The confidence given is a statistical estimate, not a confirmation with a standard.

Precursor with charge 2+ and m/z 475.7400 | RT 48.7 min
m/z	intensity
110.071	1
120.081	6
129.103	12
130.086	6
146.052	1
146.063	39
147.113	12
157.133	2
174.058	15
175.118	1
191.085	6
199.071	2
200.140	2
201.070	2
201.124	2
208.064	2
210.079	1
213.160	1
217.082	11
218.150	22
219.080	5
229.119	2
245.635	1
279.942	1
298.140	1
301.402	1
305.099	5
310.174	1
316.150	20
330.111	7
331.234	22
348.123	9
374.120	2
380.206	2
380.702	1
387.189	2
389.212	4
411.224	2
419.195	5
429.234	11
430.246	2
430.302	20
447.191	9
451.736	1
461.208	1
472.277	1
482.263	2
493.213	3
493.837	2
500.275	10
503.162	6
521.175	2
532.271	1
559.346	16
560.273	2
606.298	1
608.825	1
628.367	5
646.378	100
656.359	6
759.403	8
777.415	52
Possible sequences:
- (ac)-MMSEVLAK	firm
Chemical formula: C40H71N9O13S2 | Calculated monoisotopic mass: 949.4613 Da | Backbone bonds with an ion: 7 of 7 | Protein match: Signal-transducing adaptor protein 2 (STAP2, Q9UGK3) | Residues: 134-141 | Organism: Homo sapiens | Measured neutral mass: 949.465 Da
Matched peaks: 147.113: y1 | 218.150: y2 | 331.234: y3 | 430.302: y4 | 559.346: y5 | 646.378: y6 | 777.415: y7 | 389.212: y7²⁺ | 174.058: b1 | 305.099: b2 | 521.175: b4 | 129.103: y1-H2O | 130.086: y1-NH3 | 200.140: y2-H2O | 201.124: y2-NH3 | 628.367: y6-H2O | 759.403: y7-H2O | 380.206: y7-H2O²⁺ | 380.702: y7-NH3²⁺ | 374.120: b3-H2O | 503.162: b4-H2O | 146.063: a1 | 191.085: internal MS-CO | 199.071: internal SE-H2O | 201.070: internal MS-H2O | 213.160: internal VL | 217.082: internal SE | 219.080: internal MS | 229.119: internal EV | 298.140: internal SEV-H2O | 316.150: internal SEV | 330.111: internal MSE-H2O | 348.123: internal MSE | 429.234: internal SEVL | 447.191: internal MSEV

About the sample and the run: Origin (species): Homo sapiens. Ion dissociation was performed by HCD.